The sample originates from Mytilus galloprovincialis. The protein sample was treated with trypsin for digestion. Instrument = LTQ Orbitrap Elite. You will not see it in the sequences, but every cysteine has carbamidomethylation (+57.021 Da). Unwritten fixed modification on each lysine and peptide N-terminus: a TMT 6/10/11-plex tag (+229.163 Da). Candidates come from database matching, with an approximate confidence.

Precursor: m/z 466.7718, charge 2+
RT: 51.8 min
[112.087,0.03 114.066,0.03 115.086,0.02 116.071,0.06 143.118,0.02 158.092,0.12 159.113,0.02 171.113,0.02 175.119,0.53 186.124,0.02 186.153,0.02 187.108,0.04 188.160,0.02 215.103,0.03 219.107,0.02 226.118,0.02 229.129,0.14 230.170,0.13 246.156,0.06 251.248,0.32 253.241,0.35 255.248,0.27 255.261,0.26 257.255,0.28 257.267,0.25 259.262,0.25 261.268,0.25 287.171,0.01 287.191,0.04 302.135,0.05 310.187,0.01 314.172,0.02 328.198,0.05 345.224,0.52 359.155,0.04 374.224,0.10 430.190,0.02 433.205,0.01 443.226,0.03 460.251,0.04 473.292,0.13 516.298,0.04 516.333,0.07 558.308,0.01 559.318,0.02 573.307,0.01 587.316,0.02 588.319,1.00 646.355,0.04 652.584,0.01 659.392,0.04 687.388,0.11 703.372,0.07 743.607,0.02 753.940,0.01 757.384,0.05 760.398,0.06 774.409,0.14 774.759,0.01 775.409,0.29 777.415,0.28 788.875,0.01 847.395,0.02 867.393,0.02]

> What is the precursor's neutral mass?
Using (m/z − 1.00728) × 2, the mass is 931.529 Da.

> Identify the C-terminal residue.
R (arginine).

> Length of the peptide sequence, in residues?
The peptide has 7 residues.

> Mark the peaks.
112.087 Imm-R-NH3
143.118 int(VA-CO)
158.092 y1-NH3
159.113 int(SV-CO)
171.113 int(VA)
175.119 y1
187.108 int(SV)
215.103 int(VD)
229.129 y2-NH3
230.170 cleaved tag
246.156 y2
287.191 b1
302.135 int(SVD)
314.172 int(VDV)
328.198 y3-NH3
345.224 y3
374.224 b2
443.226 y4-NH3
460.251 y4
473.292 b3
559.318 y5
588.319 b4
646.355 y6
659.392 a5
687.388 b5

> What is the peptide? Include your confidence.
GSVDVAR, firm, 99%

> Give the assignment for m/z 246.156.
At m/z 246.156: y2, corresponding to the last 2 residues (AR), charge 1+.